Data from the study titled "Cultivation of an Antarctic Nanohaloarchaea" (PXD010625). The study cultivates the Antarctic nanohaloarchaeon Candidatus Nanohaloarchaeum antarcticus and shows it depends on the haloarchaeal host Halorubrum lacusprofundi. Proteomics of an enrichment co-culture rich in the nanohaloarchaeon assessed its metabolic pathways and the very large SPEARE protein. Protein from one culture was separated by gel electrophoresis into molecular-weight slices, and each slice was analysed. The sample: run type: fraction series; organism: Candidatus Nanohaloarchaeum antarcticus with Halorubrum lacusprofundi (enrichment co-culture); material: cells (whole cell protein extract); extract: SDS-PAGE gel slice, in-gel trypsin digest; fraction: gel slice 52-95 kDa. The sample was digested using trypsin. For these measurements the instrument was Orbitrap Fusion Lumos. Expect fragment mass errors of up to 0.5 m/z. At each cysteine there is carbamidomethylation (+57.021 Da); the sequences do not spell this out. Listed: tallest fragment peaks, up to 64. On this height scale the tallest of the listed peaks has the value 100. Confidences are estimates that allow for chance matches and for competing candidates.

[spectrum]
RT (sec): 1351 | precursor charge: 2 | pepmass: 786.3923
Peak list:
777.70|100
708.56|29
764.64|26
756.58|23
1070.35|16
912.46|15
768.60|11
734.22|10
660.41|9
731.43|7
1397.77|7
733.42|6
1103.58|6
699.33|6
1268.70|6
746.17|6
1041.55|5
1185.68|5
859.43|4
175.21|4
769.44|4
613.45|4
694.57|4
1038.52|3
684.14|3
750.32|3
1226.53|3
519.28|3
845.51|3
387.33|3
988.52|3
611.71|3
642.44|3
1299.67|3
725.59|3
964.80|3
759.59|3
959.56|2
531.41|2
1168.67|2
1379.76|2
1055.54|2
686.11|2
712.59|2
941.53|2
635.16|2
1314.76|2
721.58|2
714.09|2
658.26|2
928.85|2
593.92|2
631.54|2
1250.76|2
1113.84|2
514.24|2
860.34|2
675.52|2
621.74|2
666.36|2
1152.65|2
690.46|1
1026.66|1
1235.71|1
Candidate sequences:
#1 TREPEALDEARER	99%
Elemental formula: C63H106N22O25 | Share of listed intensity explained: 44% | Bond coverage: 7 of 12 | Neutral mass: 1570.770 Da
Marked peaks:
ion	m/z
prec-H2O^2+	777.70
b8	912.46
y5	660.41
b12	1397.77
b11	1268.70
b9	1041.55
y10	1185.68
y1	175.21
b5	613.45
b3	387.33
y5-H2O	642.44
y8	959.56
y4	531.41
y10-NH3	1168.67
b12-H2O	1379.76
y8-H2O	941.53
y11	1314.76
b6-H2O	666.36